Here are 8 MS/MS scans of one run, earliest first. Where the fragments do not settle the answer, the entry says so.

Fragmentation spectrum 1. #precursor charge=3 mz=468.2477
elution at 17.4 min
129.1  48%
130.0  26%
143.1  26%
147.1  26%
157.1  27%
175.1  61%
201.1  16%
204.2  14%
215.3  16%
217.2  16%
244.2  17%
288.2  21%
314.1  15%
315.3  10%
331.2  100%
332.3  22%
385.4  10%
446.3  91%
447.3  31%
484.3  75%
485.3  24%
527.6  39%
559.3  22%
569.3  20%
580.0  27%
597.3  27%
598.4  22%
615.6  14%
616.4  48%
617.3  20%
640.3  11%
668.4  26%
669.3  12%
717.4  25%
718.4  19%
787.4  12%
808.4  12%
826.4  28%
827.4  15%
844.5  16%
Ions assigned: 157.1 y1-H2O, 175.1 y1, 314.1 y3-NH3, 331.2 y3, 385.4 b7-H2O 2+, 446.3 y4, 447.3 y4 isotope, 484.3 b4-H2O, 485.3 b4-H2O isotope, 559.3 y5, 580.0 y11 2+, 597.3 b5-H2O, 616.4 y6, 617.3 y6 isotope, 668.4 b6-H2O, 669.3 b6-H2O isotope, 717.4 y7, 787.4 b7, 826.4 b8-H2O, 827.4 b8-H2O isotope, 844.5 b8
Candidates:
* EDTRLATGLDGVR, firm
Molecular formula: C57H99N19O22
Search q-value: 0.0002
Protein match: Opioid binding protein/cell adhesion molecule-like (Opcml, G5E8G3)
Measured neutral mass: 1401.721 Da

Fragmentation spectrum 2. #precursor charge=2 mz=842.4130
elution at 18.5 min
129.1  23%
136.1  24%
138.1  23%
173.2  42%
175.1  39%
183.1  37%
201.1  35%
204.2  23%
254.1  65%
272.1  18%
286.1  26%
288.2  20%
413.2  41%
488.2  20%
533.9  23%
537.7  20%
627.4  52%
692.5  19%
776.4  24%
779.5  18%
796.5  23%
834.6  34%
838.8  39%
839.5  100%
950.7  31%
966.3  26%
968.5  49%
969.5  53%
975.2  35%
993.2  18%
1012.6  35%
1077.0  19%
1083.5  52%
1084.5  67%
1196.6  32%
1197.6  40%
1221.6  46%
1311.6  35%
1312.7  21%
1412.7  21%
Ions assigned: 173.2 a2, 175.1 y1, 183.1 b2-H2O, 201.1 b2, 254.1 b3-H2O, 272.1 b3, 1083.5 y10, 1412.7 y13
Candidates:
* EAAVETLAPDEPATNR, good
Molecular formula: C70H114N20O28
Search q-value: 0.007
Protein match: Tumor suppressor candidate gene 1 protein homolog (Tusc1, Q673H1)
Measured neutral mass: 1682.811 Da

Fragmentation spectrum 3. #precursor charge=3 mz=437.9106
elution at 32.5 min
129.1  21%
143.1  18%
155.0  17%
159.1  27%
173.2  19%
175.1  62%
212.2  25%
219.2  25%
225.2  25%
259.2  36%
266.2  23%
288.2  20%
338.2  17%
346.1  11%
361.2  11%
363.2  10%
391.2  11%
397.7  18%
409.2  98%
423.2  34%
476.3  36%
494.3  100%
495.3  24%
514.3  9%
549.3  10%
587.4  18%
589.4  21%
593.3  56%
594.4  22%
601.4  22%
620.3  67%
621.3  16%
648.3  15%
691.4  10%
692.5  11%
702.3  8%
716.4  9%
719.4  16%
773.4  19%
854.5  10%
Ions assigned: 175.1 y1, 212.2 y3 2+, 225.2 b2, 259.2 y2-NH3, 338.2 b3, 391.2 b4-H2O, 409.2 b4, 423.2 y3, 476.3 y4-H2O, 494.3 y4, 495.3 y4 isotope, 593.3 y5, 594.4 y5 isotope, 620.3 b6, 621.3 b6 isotope, 692.5 y6, 719.4 b7
Candidates:
* HSLAPNVVAFTR, firm
Molecular formula: C59H94N18O16
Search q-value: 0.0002
Protein match: Ras-specific guanine nucleotide-releasing factor RalGPS1 (Ralgps1, A2AR50)
Measured neutral mass: 1310.710 Da

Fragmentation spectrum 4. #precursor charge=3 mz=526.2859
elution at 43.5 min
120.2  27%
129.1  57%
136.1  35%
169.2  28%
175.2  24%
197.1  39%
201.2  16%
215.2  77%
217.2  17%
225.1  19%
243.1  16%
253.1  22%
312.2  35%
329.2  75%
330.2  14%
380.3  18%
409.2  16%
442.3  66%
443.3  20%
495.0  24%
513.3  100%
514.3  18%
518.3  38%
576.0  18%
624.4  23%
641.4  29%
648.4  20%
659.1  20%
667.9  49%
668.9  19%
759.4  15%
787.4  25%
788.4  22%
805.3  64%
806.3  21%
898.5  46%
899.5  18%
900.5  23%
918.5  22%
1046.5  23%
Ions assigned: 175.2 y1, 215.2 a2, 225.1 b2-H2O, 243.1 b2, 312.2 y3-NH3, 329.2 y3, 409.2 b4-H2O, 442.3 y4, 443.3 y4 isotope, 513.3 y5, 514.3 y5 isotope, 518.3 y10 2+, 576.0 y11 2+, 624.4 y6-NH3, 641.4 y6, 659.1 y13-H2O 2+, 667.9 y13 2+, 898.5 y9, 899.5 y9 isotope, 918.5 b9-H2O, 1046.5 b10-H2O
Candidates:
* ELALDHGSLQALGPR, firm
Molecular formula: C68H113N21O22
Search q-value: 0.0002
Protein match: Chondroadherin-like protein (Chadl, E9Q7T7)
Measured neutral mass: 1575.836 Da

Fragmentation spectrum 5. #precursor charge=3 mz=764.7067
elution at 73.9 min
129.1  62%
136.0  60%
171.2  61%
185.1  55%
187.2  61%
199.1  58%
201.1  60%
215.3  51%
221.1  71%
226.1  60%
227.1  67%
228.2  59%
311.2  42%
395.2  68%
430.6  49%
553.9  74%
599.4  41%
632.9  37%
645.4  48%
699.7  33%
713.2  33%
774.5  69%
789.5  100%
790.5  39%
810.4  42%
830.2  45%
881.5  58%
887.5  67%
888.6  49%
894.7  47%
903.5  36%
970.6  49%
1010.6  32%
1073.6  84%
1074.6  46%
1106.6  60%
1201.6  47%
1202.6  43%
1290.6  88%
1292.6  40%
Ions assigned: 553.9 y9 2+, 789.5 b7, 790.5 b7 isotope, 810.4 y6, 881.5 y7, 1106.6 y9, 1290.6 y11
Candidates:
* VQATFQNAAAPSPQAFDEMLR, good
Molecular formula: C100H154N28O32S
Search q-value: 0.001
Protein match: F-box only protein 31 (Fbxo31, Q3TQF0)
Measured neutral mass: 2291.098 Da

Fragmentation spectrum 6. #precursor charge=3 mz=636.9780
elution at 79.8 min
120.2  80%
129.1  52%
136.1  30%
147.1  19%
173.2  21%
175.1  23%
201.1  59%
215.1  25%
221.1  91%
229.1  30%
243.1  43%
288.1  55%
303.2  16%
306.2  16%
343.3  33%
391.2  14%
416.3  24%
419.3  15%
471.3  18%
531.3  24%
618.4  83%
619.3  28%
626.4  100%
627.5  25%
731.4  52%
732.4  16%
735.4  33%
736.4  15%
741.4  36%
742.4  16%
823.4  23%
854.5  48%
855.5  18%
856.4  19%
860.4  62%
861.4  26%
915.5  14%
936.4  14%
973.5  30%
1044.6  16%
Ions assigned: 120.2 imm F, 173.2 b2, 175.1 y1, 303.2 y2, 416.3 y3, 531.3 y4, 618.4 y5, 619.3 y5 isotope, 731.4 y6, 732.4 y6 isotope, 823.4 b8, 860.4 y7, 861.4 y7 isotope, 936.4 b9, 973.5 y8
Candidates:
* DGFTSEGEILEISDIQR, firm
Molecular formula: C81H129N21O32
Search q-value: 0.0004
Protein match: IgLON family member 5 (Iglon5, Q8HW98)
Measured neutral mass: 1907.912 Da

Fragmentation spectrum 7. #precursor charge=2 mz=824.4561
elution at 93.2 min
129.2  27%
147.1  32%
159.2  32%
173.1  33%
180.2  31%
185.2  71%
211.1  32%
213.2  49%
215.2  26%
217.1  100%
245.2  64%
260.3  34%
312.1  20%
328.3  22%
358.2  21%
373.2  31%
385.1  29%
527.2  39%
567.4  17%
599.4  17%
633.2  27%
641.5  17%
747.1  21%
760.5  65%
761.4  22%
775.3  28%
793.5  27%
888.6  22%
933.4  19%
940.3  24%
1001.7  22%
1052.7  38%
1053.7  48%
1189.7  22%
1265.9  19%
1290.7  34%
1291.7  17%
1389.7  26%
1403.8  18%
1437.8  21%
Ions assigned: 129.2 y1-H2O, 147.1 y1, 217.1 a2, 245.2 b2, 260.3 y2, 358.2 b3, 373.2 y3, 1189.7 y10, 1290.7 y11, 1291.7 y11 isotope, 1403.8 y12
Candidates:
* MLLTEENLMTVIIK, good
Molecular formula: C73H130N16O22S2
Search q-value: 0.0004
Protein match: E3 ubiquitin-protein ligase UBR2 (Ubr2, Q6WKZ8)
Measured neutral mass: 1646.898 Da

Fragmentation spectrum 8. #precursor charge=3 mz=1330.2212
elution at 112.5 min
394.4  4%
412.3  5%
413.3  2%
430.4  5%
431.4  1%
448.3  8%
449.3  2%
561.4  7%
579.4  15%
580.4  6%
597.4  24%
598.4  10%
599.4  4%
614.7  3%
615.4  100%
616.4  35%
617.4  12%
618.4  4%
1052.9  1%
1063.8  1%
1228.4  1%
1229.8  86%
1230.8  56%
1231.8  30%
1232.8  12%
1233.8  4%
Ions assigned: nothing assigned
Candidates: unknown
Measured neutral mass: 3987.642 Da

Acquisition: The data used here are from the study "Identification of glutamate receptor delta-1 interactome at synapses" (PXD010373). The material is from Mus musculus. The sample: strain: Swiss; material: brain synaptic membrane fraction; time: postnatal day 15; extract: immunoprecipitation, on-bead tryptic digest. For digestion, trypsin was used. Spectra were acquired by HCD fragmentation; the instrument was Orbitrap Fusion Lumos. MS2 resolution: low (0.5 m/z tolerance).